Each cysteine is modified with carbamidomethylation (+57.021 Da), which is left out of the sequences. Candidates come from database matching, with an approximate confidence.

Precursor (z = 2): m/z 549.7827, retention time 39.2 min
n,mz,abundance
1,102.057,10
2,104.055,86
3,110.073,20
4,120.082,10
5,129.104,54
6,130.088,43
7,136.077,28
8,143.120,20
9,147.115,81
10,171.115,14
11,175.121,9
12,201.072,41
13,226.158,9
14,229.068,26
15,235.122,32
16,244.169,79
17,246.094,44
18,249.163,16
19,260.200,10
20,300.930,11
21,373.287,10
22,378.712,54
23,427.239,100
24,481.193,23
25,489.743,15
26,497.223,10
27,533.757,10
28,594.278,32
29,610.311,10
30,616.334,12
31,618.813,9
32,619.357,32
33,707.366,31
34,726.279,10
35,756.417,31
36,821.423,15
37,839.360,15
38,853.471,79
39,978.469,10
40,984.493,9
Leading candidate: MNPHMDLIK
Estimated probability: 99%
Elemental formula: C47H79N13O13S2
Monoisotopic mass: 1097.5362 Da
Error: +13.3 ppm
Explained intensity: 71%
Bonds covered: 6 of 8
Protein match: DUF2200 domain-containing protein (CKN69_05470, A0A7Z8D0S4)
Residues: 67-75
Species: Carnobacterium divergens
Precursor neutral mass: 1097.551 Da
Order taken from the database: M1-N2, M5-D6
Matched peaks:
147.115,y1
260.200,y2
373.287,y3
619.357,y5
756.417,y6
378.712,y6²⁺
853.471,y7
427.239,y7²⁺
246.094,b2
726.279,b6
839.360,b7
129.104,y1-H2O
130.088,y1-NH3
229.068,b2-NH3
235.122,internal PH
481.193,internal PHMD
497.223,internal HMDL
594.278,internal PHMDL
707.366,internal PHMDLI
104.055,imm(M)
110.073,imm(H)

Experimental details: Sample conditions: material: bacterial cells; medium: meat simulation medium; time: exponential growth phase. The protease used was trypsin. Spectra from Q Exactive HF-X, fragmentation method HCD.